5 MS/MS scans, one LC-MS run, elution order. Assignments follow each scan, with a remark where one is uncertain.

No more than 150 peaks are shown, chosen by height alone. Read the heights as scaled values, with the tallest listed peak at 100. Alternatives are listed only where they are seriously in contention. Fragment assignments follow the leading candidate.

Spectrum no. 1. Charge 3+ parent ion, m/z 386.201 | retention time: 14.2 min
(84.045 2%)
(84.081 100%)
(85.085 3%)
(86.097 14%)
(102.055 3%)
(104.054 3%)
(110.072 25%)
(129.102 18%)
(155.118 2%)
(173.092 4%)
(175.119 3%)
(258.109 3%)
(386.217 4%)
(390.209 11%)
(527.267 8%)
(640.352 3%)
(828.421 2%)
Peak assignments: imm(K-NH3) at 84.081, imm(H) at 110.072, imm(L/I) at 86.097, y3 at 390.209, y4 at 527.267, internal AEG at 258.109, imm(E) at 102.055, y1 at 175.119, y5 at 640.352, imm(K-NH3) 13C at 85.085, imm(M) at 104.054, y7 at 828.421, imm(E-H2O) at 84.045
Candidate: KAEGMLHTNR
Posterior probability: 75%

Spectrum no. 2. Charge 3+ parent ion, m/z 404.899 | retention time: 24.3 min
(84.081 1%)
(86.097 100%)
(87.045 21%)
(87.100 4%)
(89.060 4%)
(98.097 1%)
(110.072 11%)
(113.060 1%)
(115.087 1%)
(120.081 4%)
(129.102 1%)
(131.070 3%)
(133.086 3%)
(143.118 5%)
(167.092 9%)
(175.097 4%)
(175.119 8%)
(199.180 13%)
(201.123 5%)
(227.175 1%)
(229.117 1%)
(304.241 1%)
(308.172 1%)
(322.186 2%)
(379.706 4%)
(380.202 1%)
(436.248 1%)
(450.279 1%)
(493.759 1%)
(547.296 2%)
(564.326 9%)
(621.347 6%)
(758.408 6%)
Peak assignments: imm(L/I) at 86.097, a2 at 199.180, imm(H) at 110.072, y4 at 564.326, y1 at 175.119, y5 at 758.408, internal LD-CO at 201.123, imm(F) at 120.081, imm(L/I) 13C at 87.100, y5++ at 379.706, y2 at 322.186, y4-NH3 at 547.296, y3 at 450.279, y6++ at 436.248, internal LH[Carbamidomethyl] at 308.172, internal LD at 229.117, imm(K-NH3) at 84.081, b2 at 227.175, y7++ at 493.759
Candidate: LLDLH[Carbamidomethyl]NKFR
Posterior probability: 35%
Also possible: ILDIH[Carbamidomethyl]NKFR, 35%
These differ only by I and L, which have the same mass.

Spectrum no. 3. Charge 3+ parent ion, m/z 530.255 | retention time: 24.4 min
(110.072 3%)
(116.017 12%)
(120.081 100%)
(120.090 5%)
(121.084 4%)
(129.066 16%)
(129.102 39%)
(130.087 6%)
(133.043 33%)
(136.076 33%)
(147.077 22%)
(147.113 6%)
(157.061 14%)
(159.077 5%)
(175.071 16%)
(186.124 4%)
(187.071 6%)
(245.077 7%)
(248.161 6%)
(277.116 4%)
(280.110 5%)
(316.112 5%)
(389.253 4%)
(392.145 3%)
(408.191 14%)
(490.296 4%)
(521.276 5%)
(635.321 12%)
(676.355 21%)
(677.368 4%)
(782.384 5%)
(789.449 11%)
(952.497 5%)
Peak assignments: imm(F) at 120.081, y1-H2O at 129.102, imm(Y) at 136.076, a2 at 147.077, y6 at 676.355, b2 at 175.071, b2-H2O at 157.061, y7 at 789.449, internal DE at 245.077, internal AD at 187.071, y1-NH3 at 130.087, y1 at 147.113, internal ADE at 316.112, internal SA at 159.077, y8 at 952.497, imm(F) 13C at 121.084, y4 at 490.296, y3 at 389.253, internal DEF at 392.145
Candidate: SSADEFYLGETGK[Carbamidomethyl]K
Posterior probability: 75%

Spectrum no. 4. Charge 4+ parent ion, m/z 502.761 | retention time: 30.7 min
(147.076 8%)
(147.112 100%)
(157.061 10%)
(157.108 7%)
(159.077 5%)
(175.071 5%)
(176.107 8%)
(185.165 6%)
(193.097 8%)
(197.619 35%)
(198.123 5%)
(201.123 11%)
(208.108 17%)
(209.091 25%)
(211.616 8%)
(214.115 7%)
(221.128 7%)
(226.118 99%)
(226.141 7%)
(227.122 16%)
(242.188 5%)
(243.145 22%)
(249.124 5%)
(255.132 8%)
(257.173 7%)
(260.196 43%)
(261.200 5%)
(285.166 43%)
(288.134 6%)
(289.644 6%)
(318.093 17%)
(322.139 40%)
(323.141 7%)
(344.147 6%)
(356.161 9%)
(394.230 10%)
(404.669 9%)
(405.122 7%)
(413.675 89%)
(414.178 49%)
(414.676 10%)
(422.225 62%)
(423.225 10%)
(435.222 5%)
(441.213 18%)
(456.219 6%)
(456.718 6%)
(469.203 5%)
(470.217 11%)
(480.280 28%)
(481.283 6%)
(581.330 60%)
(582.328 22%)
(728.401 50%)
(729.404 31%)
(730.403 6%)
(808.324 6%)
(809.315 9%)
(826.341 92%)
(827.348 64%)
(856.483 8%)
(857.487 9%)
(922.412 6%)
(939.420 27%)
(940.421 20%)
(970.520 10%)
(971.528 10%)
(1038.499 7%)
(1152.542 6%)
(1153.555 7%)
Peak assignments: y1 at 147.112, b7 at 826.341, b7++ at 413.675, b7 13C at 827.348, b3 at 422.225, y5 at 581.330, y6 at 728.401, b7++ 13C at 414.178, y2 at 260.196, b2 at 285.166, internal TGY at 322.139, y6 13C at 729.404, y4 at 480.280, b8 at 939.420, internal NK at 243.145, b8 13C at 940.421, internal SDD at 318.093, b8++ at 470.217, b7++ 13C2 at 414.676, b3 13C at 423.225, a3 at 394.230, internal SS-H2O at 157.061, b7-NH3 at 809.315, b7-H2O++ at 404.669, b6++ at 356.161, y7 13C at 857.487, y7 at 856.483, b3++ at 211.616, internal SS-CO at 147.076, b4++ at 255.132, internal SSDD at 405.122, a2 at 257.173, internal TGY 13C at 323.141, b10 13C at 1153.555, b9 at 1038.499, internal FT-CO at 221.128, y4 13C at 481.283, internal DDI at 344.147, b7-H2O at 808.324, b10 at 1152.542, b5-H2O++ at 289.644, y6 13C2 at 730.403, y2-H2O at 242.188, internal TG at 159.077, internal TGYL at 435.222, internal SS at 175.071, internal FT at 249.124, y2 13C at 261.200
Candidate: RQHSSDDIVNKFTGYLK
Posterior probability: 75%

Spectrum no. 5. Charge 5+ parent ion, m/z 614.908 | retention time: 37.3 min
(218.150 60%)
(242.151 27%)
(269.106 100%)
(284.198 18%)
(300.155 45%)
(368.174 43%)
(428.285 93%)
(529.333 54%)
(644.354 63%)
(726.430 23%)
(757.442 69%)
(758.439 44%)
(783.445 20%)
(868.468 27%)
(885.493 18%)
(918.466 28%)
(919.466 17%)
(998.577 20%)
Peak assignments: y2 at 218.150, b3 at 300.155
Candidate: LEGELQTLHADLDEMLNEAKQSEEKAK isolated at M+1
Posterior probability: 30%

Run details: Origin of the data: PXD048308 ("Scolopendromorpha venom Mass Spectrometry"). Sample details: organism: Hemiscolopendra marginata; material: whole venom; extract: tryptic digest with spiked E. coli protein standards. Digestion enzyme: trypsin. Data were collected on Q Exactive HF.